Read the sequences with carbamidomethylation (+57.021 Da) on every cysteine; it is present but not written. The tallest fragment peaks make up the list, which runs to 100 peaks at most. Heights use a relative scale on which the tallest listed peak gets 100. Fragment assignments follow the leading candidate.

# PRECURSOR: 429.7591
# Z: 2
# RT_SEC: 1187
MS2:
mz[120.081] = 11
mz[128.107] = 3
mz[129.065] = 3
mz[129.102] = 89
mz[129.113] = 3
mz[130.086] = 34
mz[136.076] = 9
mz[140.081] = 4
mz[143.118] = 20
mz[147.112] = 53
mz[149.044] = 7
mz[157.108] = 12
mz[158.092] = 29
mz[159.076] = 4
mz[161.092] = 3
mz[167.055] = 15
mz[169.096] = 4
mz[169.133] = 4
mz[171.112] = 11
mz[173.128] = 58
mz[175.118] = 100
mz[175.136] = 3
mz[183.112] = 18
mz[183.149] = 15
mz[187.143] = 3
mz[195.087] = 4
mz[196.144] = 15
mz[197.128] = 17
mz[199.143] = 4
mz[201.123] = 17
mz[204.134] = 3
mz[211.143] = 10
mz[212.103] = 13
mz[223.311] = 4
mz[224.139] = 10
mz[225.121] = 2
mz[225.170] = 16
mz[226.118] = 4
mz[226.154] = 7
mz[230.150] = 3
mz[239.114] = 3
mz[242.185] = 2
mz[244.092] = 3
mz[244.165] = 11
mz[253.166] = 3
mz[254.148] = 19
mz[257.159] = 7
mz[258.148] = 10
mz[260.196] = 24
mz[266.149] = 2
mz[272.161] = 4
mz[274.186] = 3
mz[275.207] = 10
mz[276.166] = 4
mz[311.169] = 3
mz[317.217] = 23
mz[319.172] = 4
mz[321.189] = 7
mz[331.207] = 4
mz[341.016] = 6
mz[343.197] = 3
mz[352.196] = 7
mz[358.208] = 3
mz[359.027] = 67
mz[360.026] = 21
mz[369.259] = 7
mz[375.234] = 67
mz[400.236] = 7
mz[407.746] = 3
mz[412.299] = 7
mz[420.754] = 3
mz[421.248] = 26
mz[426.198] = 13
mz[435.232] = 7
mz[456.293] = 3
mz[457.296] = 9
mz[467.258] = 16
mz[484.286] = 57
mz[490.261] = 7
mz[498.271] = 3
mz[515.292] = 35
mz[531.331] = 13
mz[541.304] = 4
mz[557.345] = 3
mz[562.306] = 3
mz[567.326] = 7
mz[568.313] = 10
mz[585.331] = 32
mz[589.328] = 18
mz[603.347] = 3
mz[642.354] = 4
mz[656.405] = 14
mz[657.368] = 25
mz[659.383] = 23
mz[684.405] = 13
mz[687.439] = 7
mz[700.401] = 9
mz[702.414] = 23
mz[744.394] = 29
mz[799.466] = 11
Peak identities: 175.118 y1 +R | 274.186 y2 +V | 375.234 y3 +T | 490.261 y4 +D | 589.328 y5 +V | 702.414 y6 +L | 369.259 b3 +RLV | 484.286 b4 +D | 585.331 b5 +T | 684.405 b6 +V | 157.108 y1-H2O | 158.092 y1-NH3 | 257.159 y2-NH3 | 358.208 y3-NH3 | 343.197 y6-NH3++ | 253.166 b2-NH3 | 467.258 b4-NH3 | 567.326 b5-H2O | 568.313 b5-NH3 | 129.113 a1 | 456.293 a4 | 656.405 a6 | 420.754 precursor-H2O++ | 421.248 precursor-NH3++
Sequence: RLVDTVR
Confidence: firm
Formula: C36H67N13O11; Theoretical neutral mass: 857.5083 Da; Error: -5.4 ppm; Backbone bonds with an ion: 6 of 6; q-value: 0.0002; Protein: N-acetyltransferase ESCO2 (Esco2, Q8CIB9); Measured neutral mass: 857.504 Da

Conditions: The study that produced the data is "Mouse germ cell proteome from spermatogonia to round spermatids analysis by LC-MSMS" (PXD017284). Organism(s): Mus musculus. Conditions of this sample: material: male germ cells; fraction: fraction 3. Enzyme: trypsin. Mass spectrometer: Q Exactive HF. Fragmentation method: HCD.